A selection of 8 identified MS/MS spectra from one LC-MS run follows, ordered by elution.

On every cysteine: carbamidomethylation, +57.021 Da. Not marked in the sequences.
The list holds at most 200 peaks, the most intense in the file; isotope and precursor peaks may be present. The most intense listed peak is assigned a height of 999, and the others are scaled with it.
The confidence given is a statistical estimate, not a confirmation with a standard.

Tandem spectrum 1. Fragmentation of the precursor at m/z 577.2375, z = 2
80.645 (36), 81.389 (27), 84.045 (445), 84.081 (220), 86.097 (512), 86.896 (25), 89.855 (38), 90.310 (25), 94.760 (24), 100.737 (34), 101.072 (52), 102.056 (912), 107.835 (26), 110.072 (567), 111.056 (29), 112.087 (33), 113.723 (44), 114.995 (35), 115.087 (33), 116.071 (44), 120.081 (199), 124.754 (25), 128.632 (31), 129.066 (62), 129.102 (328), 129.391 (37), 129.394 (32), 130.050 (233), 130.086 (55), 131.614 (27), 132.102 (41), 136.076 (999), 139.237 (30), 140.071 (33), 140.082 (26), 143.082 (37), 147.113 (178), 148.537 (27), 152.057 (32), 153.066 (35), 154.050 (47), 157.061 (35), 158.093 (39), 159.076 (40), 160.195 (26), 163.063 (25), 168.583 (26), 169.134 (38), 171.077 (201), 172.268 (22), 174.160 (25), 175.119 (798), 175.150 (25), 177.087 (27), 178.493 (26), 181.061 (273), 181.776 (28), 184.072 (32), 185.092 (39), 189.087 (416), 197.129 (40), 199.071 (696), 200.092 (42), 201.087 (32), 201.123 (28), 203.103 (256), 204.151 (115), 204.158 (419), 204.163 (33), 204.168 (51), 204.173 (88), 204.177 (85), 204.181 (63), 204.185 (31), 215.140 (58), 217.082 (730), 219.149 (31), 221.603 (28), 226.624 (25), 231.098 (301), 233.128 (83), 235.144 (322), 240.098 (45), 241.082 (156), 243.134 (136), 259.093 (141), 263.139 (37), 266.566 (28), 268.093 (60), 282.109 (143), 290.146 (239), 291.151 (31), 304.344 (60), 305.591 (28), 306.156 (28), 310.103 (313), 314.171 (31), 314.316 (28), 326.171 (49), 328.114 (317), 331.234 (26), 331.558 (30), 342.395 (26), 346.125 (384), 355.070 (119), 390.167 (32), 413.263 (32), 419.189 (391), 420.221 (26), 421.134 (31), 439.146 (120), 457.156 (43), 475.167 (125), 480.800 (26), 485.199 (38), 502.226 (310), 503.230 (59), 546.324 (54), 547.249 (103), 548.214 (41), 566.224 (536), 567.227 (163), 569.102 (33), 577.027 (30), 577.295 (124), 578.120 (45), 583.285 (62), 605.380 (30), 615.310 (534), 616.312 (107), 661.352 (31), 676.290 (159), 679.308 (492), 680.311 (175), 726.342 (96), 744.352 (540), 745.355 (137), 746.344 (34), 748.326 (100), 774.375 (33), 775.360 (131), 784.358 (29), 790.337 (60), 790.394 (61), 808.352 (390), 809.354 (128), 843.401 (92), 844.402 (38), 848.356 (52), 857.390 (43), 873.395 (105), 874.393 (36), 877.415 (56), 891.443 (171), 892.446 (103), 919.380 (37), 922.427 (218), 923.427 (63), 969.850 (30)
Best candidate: (ac)-SSEEIM(ox)EDR (confidence 99%)
Monoisotopic mass: 1152.4605 Da
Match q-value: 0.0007
Order taken from the database: none
Matched peaks:
- Imm-E-H2O, 84.045
- Imm-L/I, 86.097
- a1, 102.056
- Imm-R-NH3, 112.087
- b1, 130.050
- y1-NH3, 158.093
- y1, 175.119
- a2, 189.087
- b2-H2O, 199.071
- int EI-CO, 215.140
- b2, 217.082
- int EE-CO, 231.098
- int EE-H2O, 241.082
- int EI, 243.134
- int EE, 259.093
- y2, 290.146
- y2 iso1, 291.151
- b3-H2O, 328.114
- b3, 346.125
- int EIM(ox), 390.167
- y3, 419.189
- b4-H2O, 457.156
- b4, 475.167
- y4-CH4SO, 502.226
- y4-CH4SO iso1, 503.230
- y4-H2O, 548.214
- y4, 566.224
- y4 iso1, 567.227
- y5-CH4SO, 615.310
- y5-CH4SO iso1, 616.312
- y5, 679.308
- y5 iso1, 680.311
- y6-CH4SO, 744.352
- y6-CH4SO iso1, 745.355
- y6-H2O, 790.337
- y6, 808.352
- y6 iso1, 809.354
- y7-CH4SO, 873.395
- y7-CH4SO iso1, 874.393
- y7-H2O, 919.380

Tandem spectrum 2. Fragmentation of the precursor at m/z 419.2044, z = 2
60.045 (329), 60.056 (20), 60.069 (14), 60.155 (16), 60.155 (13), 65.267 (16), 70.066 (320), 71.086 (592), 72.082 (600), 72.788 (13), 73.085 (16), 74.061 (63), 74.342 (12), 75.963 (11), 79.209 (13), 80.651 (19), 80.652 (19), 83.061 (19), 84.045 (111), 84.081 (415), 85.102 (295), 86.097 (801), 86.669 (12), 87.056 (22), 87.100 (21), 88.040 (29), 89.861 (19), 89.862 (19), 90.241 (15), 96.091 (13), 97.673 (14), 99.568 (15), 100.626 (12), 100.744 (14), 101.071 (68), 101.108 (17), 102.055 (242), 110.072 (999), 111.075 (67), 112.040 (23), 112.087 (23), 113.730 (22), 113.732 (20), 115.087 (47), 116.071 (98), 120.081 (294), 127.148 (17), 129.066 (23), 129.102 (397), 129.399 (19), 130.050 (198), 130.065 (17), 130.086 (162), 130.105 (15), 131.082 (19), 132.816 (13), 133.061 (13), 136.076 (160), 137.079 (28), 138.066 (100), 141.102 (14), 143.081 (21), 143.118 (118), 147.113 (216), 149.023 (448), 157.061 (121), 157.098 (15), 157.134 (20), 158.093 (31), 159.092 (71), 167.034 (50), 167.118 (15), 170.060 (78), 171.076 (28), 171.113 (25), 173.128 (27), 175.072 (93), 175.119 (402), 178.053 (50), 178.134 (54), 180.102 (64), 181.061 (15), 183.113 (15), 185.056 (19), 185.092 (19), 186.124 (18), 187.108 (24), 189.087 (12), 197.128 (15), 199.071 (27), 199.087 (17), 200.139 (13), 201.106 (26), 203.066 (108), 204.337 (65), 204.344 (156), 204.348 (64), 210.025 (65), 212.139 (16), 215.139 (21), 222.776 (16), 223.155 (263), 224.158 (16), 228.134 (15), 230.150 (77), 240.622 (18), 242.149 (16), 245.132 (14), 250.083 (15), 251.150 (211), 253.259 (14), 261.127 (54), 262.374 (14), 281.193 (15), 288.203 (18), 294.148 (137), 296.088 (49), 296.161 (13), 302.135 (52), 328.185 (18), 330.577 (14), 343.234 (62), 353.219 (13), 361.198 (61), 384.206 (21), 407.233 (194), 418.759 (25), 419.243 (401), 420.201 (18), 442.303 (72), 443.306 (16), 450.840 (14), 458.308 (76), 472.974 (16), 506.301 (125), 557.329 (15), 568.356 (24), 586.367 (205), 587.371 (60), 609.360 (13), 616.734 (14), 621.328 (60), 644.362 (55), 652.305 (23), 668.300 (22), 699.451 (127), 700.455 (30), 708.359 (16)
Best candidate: (ac)-SSDVLM(ox)K (confidence 99%)
Monoisotopic mass: 836.3950 Da
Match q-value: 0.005
Order taken from the database: none
Matched peaks:
- Imm-S, 60.045
- Imm-V, 72.082
- Imm-V iso1, 73.085
- Imm-K-NH3, 84.081
- Imm-L/I, 86.097
- Imm-L/I iso1, 87.100
- Imm-D, 88.040
- Imm-K, 101.108
- a1, 102.055
- y1-H2O, 129.102
- b1, 130.050
- y1-NH3, 130.086
- y1, 147.113
- a2, 189.087
- b2-H2O, 199.071
- y2-CH4SO, 230.150
- y2, 294.148
- int SDV, 302.135
- int DVL, 328.185
- y3-CH4SO, 343.234
- y3, 407.233
- y4-CH4SO, 442.303
- y4-CH4SO iso1, 443.306
- y4, 506.301
- y5-CH4SO, 557.329
- y5, 621.328
- y6-CH4SO, 644.362
- y6, 708.359

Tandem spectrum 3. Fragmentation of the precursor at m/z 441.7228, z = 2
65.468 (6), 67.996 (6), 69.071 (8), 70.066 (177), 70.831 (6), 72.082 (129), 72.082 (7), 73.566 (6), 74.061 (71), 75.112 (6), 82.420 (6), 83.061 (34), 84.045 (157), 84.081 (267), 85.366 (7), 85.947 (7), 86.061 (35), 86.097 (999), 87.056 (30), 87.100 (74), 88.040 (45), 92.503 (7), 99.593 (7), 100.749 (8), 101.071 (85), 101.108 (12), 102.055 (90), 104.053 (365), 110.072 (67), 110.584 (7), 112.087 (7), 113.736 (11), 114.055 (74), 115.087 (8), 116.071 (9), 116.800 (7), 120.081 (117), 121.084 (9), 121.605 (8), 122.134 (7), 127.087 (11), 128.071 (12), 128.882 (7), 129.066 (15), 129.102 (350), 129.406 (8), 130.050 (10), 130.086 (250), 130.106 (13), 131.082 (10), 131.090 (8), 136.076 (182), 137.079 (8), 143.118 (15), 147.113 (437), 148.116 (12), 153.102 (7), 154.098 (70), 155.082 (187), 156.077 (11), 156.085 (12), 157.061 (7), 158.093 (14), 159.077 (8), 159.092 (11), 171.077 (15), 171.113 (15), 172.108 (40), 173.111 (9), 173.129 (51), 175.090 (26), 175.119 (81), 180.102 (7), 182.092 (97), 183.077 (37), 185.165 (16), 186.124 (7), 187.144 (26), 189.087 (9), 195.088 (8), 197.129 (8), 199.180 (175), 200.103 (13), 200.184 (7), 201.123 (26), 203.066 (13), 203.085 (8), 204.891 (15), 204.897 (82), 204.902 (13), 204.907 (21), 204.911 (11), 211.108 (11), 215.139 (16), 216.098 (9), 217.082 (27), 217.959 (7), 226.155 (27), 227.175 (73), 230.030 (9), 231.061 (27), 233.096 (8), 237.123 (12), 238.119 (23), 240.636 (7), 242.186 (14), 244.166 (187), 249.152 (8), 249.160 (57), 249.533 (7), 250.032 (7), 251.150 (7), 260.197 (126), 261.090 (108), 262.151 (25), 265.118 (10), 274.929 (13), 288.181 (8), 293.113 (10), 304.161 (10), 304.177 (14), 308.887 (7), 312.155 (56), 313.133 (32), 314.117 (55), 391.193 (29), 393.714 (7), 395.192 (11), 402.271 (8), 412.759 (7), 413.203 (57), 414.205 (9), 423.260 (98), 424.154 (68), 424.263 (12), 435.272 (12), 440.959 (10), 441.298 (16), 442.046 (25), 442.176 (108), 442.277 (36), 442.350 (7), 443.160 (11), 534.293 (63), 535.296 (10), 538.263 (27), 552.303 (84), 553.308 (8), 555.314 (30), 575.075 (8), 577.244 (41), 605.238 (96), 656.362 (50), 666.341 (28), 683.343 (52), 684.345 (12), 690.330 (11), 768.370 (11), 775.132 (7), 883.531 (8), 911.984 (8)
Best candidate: QAMEYLK (confidence 98%)
Monoisotopic mass: 881.4317 Da
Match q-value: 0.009
Order taken from the database: Q1-A2
Matched peaks:
- Imm-E-H2O, 84.045
- Imm-K-NH3, 84.081
- Imm-L/I, 86.097
- Imm-L/I iso1, 87.100
- a1, 101.071
- Imm-K, 101.108
- Imm-E, 102.055
- Imm-M, 104.053
- y1-H2O, 129.102
- y1-NH3, 130.086
- y1-NH3 iso1, 131.090
- Imm-Y, 136.076
- Imm-Y iso1, 137.079
- y1, 147.113
- y1 iso1, 148.116
- a2, 172.108
- a2 iso1, 173.111
- int AM-CO, 175.090
- b2-H2O, 182.092
- b2-NH3, 183.077
- b2, 200.103
- int AM, 203.085
- int ME-CO, 233.096
- y2-H2O, 242.186
- y2, 260.197
- int ME, 261.090
- int EY-CO, 265.118
- int EY, 293.113
- b3-H2O, 313.133
- b3-NH3, 314.117
- y3, 423.260
- int MEY, 424.154
- y3 iso1, 424.263
- y4-H2O, 534.293
- y4-H2O iso1, 535.296
- y4, 552.303
- y4 iso1, 553.308
- b5-H2O, 605.238
- y5, 683.343
- y5 iso1, 684.345

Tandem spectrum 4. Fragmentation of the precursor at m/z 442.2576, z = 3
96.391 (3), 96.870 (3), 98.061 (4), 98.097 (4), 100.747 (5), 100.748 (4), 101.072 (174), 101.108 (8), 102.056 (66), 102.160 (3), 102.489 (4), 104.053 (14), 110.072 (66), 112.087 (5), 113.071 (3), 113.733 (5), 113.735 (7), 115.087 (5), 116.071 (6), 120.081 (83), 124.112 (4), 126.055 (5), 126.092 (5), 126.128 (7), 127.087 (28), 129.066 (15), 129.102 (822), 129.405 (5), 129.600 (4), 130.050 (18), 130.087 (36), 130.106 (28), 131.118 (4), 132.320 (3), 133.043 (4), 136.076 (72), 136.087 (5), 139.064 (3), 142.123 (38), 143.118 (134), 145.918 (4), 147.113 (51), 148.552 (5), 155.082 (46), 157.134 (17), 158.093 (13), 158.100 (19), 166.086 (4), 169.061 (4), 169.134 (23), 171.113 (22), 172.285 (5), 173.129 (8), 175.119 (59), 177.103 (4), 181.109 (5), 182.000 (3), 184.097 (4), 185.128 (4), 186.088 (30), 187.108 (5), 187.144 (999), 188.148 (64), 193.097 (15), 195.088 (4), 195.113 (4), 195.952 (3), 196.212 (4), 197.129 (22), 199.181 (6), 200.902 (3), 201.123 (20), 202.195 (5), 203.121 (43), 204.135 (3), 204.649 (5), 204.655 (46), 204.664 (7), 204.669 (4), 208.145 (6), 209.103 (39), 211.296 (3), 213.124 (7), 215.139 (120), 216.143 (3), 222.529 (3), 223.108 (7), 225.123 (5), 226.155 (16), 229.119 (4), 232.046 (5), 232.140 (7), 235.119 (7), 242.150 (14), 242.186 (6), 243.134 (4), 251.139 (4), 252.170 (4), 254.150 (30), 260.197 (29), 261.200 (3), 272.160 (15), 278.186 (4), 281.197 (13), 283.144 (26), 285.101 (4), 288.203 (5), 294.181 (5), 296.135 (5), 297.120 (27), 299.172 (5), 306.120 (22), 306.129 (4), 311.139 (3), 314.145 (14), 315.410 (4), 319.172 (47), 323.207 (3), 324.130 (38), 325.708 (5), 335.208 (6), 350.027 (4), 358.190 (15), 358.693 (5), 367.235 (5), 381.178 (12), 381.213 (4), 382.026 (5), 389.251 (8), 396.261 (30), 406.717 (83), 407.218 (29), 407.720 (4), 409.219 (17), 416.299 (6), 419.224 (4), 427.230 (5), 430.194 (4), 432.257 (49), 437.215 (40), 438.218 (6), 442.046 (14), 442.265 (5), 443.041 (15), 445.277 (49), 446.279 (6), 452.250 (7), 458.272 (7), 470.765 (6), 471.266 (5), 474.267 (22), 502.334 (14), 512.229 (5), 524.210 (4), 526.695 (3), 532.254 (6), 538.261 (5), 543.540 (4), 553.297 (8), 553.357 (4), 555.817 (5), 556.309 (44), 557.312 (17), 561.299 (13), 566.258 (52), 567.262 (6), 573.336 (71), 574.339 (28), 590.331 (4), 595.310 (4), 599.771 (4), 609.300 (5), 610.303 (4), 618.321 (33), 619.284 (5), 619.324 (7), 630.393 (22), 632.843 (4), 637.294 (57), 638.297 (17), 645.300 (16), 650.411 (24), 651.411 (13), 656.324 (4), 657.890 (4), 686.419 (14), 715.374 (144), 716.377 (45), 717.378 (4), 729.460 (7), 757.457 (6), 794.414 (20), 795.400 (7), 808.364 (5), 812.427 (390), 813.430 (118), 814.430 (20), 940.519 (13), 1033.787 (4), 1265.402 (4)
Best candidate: TLGIKPPGEISGR (confidence 99%)
Monoisotopic mass: 1323.7510 Da
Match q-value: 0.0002
Order taken from the database: T1-L2
Matched peaks:
- Imm-K, 101.108
- Imm-E, 102.056
- Imm-R-NH3, 112.087
- int PG-CO, 127.087
- int LG-CO, 143.118
- int PG, 155.082
- y1-NH3, 158.093
- int LG, 171.113
- int IS-CO, 173.129
- y1, 175.119
- a2, 187.144
- a2 iso1, 188.148
- int PP, 195.113
- b2-H2O, 197.129
- int IS, 201.123
- b2, 215.139
- b2 iso1, 216.143
- int EI-H2O, 225.123
- int KP, 226.155
- y2, 232.140
- int IK, 242.186
- int EI, 243.134
- b3-H2O, 254.150
- b3, 272.160
- y3, 319.172
- int KPP, 323.207
- y7 2+, 358.190
- y7 2+ iso1, 358.693
- b4-H2O, 367.235
- int PPGE, 381.178
- int GIKP, 396.261
- y8 2+, 406.717
- y8 2+ iso1, 407.218
- y8 2+ iso2, 407.720
- y4, 432.257
- y9 2+, 470.765
- y9 2+ iso1, 471.266
- y11 2+, 555.817
- y5, 561.299
- y6, 618.321
- y6 iso1, 619.324
- y7, 715.374
- y7 iso1, 716.377
- y7 iso2, 717.378
- y8-H2O, 794.414
- y8-NH3, 795.400
- y8, 812.427
- y8 iso1, 813.430
- y8 iso2, 814.430
- y9, 940.519
Probable co-eluting peptide: KGEDVEITASFK [z=3] - y1 147.113, y2 294.181, y3 381.213, b4 430.194, y4 452.250, y5 553.297

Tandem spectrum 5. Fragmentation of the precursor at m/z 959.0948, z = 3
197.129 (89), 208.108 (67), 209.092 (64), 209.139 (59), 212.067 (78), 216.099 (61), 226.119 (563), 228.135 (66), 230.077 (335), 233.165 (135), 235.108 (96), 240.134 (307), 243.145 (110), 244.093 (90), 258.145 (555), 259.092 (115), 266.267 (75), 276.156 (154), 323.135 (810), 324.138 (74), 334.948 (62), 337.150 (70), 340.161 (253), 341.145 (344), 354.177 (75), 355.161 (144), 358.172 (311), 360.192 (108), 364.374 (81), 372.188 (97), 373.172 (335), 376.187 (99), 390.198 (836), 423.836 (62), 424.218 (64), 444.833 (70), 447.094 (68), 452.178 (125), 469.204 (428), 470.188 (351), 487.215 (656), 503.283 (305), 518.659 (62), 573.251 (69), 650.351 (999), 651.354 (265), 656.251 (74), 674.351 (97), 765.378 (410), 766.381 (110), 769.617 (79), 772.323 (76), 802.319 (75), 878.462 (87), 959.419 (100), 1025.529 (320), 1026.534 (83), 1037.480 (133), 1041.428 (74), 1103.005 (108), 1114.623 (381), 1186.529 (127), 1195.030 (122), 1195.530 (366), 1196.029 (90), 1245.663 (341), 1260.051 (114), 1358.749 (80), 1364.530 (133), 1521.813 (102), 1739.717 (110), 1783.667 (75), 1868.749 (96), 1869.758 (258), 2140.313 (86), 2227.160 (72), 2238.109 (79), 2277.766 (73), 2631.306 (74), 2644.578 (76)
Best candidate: DNKEGEEYNGGREEQDFIDFLNEK (confidence 90%)
Monoisotopic mass: 2874.2580 Da
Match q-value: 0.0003
Order taken from the database: D1-N2, G5-E7, Y8-D16, E23-K24
Matched peaks:
- b2-H2O, 212.067
- int QD-CO, 216.099
- int LN, 228.135
- b2, 230.077
- b4-H2O 2+, 235.108
- int NK, 243.145
- int QD, 244.093
- y2-H2O, 258.145
- int EE, 259.092
- y2, 276.156
- b3-H2O, 340.161
- b3-NH3, 341.145
- b3, 358.172
- y3-H2O, 372.188
- y3-NH3, 373.172
- int DFI, 376.187
- y3, 390.198
- b4-H2O, 469.204
- b4-NH3, 470.188
- b4, 487.215
- y4, 503.283
- y5, 650.351
- y5 iso1, 651.354
- b6-NH3, 656.251
- y6, 765.378
- y6 iso1, 766.381
- b7, 802.319
- y7, 878.462
- y8, 1025.529
- y8 iso1, 1026.534
- y17 2+, 1037.480
- y20-NH3 2+, 1186.529
- y20 2+, 1195.030

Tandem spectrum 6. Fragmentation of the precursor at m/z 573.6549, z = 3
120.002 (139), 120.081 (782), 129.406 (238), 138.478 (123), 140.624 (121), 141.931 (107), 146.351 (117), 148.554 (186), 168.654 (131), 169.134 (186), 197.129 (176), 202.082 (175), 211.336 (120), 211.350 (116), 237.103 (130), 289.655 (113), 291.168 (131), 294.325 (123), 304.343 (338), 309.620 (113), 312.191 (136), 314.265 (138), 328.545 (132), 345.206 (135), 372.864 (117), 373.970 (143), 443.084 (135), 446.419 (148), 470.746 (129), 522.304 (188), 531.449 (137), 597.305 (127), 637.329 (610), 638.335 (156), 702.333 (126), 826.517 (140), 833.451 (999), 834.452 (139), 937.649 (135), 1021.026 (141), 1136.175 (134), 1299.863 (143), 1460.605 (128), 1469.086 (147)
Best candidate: NSTIIFPLPVDFLSR (confidence 90%)
Monoisotopic mass: 1717.9403 Da
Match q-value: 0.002
Order taken from the database: N1-S2, T3-L8, P9-V10, F12-R15
Matched peaks:
- Imm-F, 120.081
- b2, 202.082
- y4, 522.304
- y5, 637.329
- y5 iso1, 638.335
- y7, 833.451
- y7 iso1, 834.452

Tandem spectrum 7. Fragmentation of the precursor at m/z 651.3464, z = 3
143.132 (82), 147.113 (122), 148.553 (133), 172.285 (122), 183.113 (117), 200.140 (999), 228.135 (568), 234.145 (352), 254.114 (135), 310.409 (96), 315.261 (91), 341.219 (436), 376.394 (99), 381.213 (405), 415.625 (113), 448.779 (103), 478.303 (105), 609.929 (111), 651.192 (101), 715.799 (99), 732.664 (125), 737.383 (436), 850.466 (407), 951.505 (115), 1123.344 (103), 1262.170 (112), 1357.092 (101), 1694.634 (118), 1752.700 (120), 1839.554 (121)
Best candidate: NLLLSTTEETIEQVFSK (confidence 99%)
Monoisotopic mass: 1951.0150 Da
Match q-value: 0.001
Order taken from the database: N1-L2, L4-T10, E12-V14
Matched peaks:
- y1, 147.113
- a2, 200.140
- b2, 228.135
- y2, 234.145
- b3, 341.219
- y3, 381.213
- y6, 737.383
- y7, 850.466

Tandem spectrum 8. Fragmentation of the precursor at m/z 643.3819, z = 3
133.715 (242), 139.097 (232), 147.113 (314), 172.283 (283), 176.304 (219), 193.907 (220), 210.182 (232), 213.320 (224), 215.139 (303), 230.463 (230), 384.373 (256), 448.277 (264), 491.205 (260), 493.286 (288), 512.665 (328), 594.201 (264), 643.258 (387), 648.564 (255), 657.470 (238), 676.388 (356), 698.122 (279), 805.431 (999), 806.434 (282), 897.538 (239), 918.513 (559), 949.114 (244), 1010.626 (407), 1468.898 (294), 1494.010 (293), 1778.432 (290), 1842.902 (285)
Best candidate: KLLQETLALIEDLSTLK (confidence 90%)
Monoisotopic mass: 1927.1241 Da
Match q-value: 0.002
Order taken from the database: K1-A8, D12-L13, S14-L16
Matched peaks:
- y1, 147.113
- y4, 448.277
- y6, 676.388
- y7, 805.431
- y7 iso1, 806.434
- b8, 897.538
- y8, 918.513
- b9, 1010.626

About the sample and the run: The proteins had been digested by trypsin. The mass spectrometer was Q Exactive.